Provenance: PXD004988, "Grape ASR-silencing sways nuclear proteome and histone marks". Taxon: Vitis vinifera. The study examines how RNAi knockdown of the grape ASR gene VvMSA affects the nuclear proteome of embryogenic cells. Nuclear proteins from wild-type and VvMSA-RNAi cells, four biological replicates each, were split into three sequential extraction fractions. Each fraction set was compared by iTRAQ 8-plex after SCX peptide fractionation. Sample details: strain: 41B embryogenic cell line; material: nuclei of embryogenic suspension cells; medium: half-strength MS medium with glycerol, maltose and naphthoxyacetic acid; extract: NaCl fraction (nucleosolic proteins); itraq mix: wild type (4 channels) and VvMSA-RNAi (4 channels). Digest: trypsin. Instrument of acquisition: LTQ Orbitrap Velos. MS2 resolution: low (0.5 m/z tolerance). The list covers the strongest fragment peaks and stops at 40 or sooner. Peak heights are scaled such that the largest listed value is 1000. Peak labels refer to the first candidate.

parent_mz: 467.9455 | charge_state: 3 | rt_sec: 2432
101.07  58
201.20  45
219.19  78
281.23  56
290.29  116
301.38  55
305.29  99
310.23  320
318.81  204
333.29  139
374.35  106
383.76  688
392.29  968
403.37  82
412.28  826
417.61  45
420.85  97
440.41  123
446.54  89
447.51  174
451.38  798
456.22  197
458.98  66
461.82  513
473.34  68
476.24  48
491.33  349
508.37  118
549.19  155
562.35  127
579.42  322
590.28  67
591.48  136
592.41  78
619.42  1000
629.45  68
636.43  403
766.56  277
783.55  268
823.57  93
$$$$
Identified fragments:
451.38	y1 +K(+304.21)
579.42	y2 +Q
290.29	y2^2+
636.43	y3 +G
318.81	y3^2+
783.55	y4 +F
456.22	y5^2+ +Q
491.33	b2 +(+304.21)-SV
619.42	b3 +Q
310.23	b3^2+
766.56	b4 +F
383.76	b4^2+
823.57	b5 +G
412.28	b5^2+
476.24	b6^2+ +Q
562.35	y2-17
473.34	b2-18
403.37	b5-18^2+
591.48	a3
392.29	b1 or y4^2+
Putative peptide: (+304.21)-SVQFGQK(+304.21)
Probability: 99%
Competing matches: -
Error: -6.4 ppm; Explained intensity: 77%; Cleavages seen: 5 of 6; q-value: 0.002; Observed mass: 1400.815 Da